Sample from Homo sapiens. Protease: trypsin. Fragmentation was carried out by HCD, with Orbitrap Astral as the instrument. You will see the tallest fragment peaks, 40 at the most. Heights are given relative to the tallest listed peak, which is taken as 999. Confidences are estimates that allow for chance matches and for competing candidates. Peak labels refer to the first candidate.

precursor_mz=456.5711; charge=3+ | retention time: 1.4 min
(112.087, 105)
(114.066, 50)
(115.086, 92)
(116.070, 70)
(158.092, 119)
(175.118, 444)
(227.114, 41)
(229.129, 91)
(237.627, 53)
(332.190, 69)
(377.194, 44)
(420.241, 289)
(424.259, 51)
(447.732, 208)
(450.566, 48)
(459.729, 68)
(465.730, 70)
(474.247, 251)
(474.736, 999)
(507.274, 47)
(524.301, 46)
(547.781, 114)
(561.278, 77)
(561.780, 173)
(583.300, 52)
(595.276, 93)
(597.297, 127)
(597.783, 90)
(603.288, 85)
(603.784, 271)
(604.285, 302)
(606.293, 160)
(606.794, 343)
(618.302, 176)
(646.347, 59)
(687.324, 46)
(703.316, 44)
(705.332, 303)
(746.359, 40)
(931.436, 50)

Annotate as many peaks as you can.
imm. R-NH3 112.087, y1-NH3 158.092, y1 175.118, y2-NH3 229.129, y4^2 237.627, b3^2 332.190, y3 377.194, b1 420.241, b6^2 447.732, precursor-H2O^3 450.566, y9-H2O^2 465.730, y4 474.247, y9^2 474.736, b2 507.274, y5 561.278, b8^2 561.780, b9^2 597.297, y6 618.302, b3-NH3 646.347, y7-H2O 687.324, y7 705.332, y9-NH3 931.436

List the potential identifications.
[TMTpro]-DSRSGSPMAR
Certainty: 0.99

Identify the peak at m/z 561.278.
You are looking at y5 at m/z 561.278, which corresponds to the last 5 residues (SPMAR), charge 1+.

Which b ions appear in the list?
b1, b2, b3, b6, b8 and b9.

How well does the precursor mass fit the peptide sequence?
theoretical_mz=456.5722; error=-2.4 ppm.

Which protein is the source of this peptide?
Myelin basic protein (MBP, P02686), residues 294 to 303.